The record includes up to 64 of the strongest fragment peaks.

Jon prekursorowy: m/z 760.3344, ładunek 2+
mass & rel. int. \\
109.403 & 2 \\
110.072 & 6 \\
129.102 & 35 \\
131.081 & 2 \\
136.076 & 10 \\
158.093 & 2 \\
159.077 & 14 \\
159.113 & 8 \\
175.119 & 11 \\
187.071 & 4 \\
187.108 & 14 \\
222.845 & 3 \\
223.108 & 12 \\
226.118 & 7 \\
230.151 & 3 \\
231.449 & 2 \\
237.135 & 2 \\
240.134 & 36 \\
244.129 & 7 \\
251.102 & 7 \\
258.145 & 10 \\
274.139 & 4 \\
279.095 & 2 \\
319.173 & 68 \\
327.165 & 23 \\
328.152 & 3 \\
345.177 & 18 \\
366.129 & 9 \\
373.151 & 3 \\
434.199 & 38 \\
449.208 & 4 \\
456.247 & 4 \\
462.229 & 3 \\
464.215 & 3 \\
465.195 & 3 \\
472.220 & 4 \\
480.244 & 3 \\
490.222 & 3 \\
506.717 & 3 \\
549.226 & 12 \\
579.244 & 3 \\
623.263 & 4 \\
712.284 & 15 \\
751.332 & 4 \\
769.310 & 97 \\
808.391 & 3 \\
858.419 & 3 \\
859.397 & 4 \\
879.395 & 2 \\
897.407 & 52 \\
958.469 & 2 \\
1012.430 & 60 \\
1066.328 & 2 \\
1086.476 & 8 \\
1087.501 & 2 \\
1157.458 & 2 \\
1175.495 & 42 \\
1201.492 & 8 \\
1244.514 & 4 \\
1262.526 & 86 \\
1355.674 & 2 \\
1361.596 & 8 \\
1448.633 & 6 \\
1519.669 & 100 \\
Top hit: ASVSYDKGYDDGSR [high]
Mods: none | Theoretical neutral mass: 1518.6587 Da | Error: -2.9 ppm | Intensity explained: 89% | Bond coverage: 12 of 13 | Source protein: SnodProt1 (BJF96_g8681, A0A2J8F2T3) | Location: 19-32 | Protein's organism: Verticillium dahliae | Precursor neutral mass: 1518.654 Da | Specificity: one end was not made by the enzyme
Marked peaks:
m/z 1519.669: p
m/z 769.310: y7
m/z 1262.526: y11
m/z 319.173: y3
m/z 1012.430: y9
m/z 897.407: y8
m/z 1175.495: y10
m/z 434.199: y4
m/z 240.134: b3-H2O
m/z 327.165: b4-H2O
m/z 345.177: b4
m/z 712.284: y6
m/z 159.077: b2
m/z 187.108: int. SV
m/z 549.226: y5
m/z 223.108: int. SY-CO
m/z 175.119: y1
m/z 136.076: Imm-Y
m/z 258.145: b3
m/z 366.129: int. SYD
m/z 1361.596: y12
m/z 159.113: int. SV-CO
m/z 1086.476: b10
m/z 1201.492: b11
m/z 251.102: int. SY
m/z 244.129: int. DK
m/z 1448.633: y13
m/z 1244.514: y11-H2O
m/z 449.208: y8++
m/z 751.332: p-H2O++
m/z 274.139: int. SVS
m/z 623.263: b6
m/z 465.195: int. VSYD
m/z 506.717: y9++
m/z 490.222: b5-H2O
m/z 464.215: int. YDKG
m/z 230.151: a3
m/z 808.391: b8
m/z 579.244: y10-H2O++
m/z 131.081: a2
m/z 279.095: int. YD
m/z 879.395: y8-H2O
m/z 158.093: y1-NH3

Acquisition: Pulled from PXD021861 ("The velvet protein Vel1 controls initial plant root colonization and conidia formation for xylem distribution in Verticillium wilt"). Sampled organism(s): Verticillium dahliae JR2. Recorded for this sample: strain: JR2; material: mycelium; medium: potato dextrose medium; time: 72 h growth; extract: GFP-Trap affinity pull-down. Proteolytic enzyme: trypsin. The instrument in this experiment was Q Exactive HF. Note that fragments of known charge are reported as if singly charged.